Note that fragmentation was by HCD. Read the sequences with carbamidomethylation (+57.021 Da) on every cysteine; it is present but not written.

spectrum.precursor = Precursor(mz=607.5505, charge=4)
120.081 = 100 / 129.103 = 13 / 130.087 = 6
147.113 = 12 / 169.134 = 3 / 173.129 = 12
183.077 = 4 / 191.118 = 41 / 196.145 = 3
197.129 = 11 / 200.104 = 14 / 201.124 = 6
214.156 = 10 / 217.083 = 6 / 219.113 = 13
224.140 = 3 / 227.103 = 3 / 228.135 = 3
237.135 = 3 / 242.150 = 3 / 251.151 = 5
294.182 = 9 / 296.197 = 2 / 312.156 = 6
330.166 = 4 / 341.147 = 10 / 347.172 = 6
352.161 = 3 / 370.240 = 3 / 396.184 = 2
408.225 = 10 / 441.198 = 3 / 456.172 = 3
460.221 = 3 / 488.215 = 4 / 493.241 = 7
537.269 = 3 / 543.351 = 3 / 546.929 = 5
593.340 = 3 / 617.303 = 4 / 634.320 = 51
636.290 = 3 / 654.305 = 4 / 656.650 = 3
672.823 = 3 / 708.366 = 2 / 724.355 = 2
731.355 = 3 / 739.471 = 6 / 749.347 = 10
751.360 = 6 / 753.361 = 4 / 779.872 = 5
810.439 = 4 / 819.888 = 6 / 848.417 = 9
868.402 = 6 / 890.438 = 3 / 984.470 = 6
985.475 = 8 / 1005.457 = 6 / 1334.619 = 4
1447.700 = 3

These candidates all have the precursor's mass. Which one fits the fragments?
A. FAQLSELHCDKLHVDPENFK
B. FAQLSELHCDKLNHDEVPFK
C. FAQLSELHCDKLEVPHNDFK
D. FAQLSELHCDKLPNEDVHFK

A fits best. b and y ions that find a matching peak: 16 for A, 11 for B, 11 for C and 11 for D.

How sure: high, 99%
Identified fragments:
120.081 immonium F
634.320 y5
191.118 a2
200.104 internal AQ
219.113 b2
129.103 y1-H2O
173.129 internal LS-CO
147.113 y1
214.156 internal QL-CO
749.347 y6
408.225 y3
341.147 internal PEN
848.417 y7
294.182 y2
985.475 y8
493.241 y8(2+)
819.888 y13(2+)
347.172 b3
201.124 internal LS
217.083 internal SE
130.087 y1-NH3
751.360 y12(2+)
312.156 internal VDP
984.470 y16(2+)
251.151 internal LH
546.929 y13(3+)
488.215 internal PENF
330.166 internal LSE
352.161 internal HVD
456.172 internal DPEN
656.650 y16(3+)
237.135 internal HV
242.150 internal QL
537.269 y4
441.198 internal VDPE
227.103 internal PE